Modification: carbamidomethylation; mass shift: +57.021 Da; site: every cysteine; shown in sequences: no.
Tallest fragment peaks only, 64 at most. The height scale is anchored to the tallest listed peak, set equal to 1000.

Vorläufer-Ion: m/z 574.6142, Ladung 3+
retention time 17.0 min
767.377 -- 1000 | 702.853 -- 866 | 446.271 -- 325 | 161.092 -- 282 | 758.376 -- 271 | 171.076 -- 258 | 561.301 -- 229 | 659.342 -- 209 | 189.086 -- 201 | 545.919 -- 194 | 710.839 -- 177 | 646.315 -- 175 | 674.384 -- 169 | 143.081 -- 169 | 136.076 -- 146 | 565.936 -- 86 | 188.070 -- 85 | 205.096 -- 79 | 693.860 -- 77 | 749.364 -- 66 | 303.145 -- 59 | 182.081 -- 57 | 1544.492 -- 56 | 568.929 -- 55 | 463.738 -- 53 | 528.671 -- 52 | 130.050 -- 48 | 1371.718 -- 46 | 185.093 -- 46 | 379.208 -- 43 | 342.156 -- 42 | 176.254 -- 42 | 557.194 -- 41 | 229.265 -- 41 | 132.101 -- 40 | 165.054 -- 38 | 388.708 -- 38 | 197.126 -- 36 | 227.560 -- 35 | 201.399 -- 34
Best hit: STESTERQELDSARL - 0.99
Mods: none
Calculated mass: 1720.8228 Da
Protein: ADAMTS-like protein 2 (Adamtsl2, Q7TSK7)
Position in protein: 353-367
Taxon: Mus musculus
Observed mass: 1720.821 Da
Stretches of unproven order: S1-T2, T5-E9, S12-R14
Peak labels: {"y1": 132.101, "y4": 446.271, "y5": 561.301, "y6": 674.384, "y11^2": 659.342, "y12^2": 702.853, "y13^2": 767.377, "b2": 189.086, "y12-H2O^2": 693.860, "y13-H2O^2": 758.376, "b2-H2O": 171.076, "a2": 161.092, "precursor-NH3^3": 568.929}

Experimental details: The sample is from Mus musculus. Ni-NTA-purified ADAMTSL2-Myc-6xHis denatured in urea, reduced with TCEP, alkylated with iodoacetamide, digested with trypsin or chymotrypsin, ZipTip desalted; nano-LC C18 30 min gradient, Q Exactive positive mode, top-10 HCD data-dependent MS/MS. Experimental condition: strain: HEK293T (expression host); material: purified recombinant ADAMTSL2-Myc-6xHis protein. enzyme=chymotrypsin. Note that the data were acquired on Q Exactive with HCD fragmentation.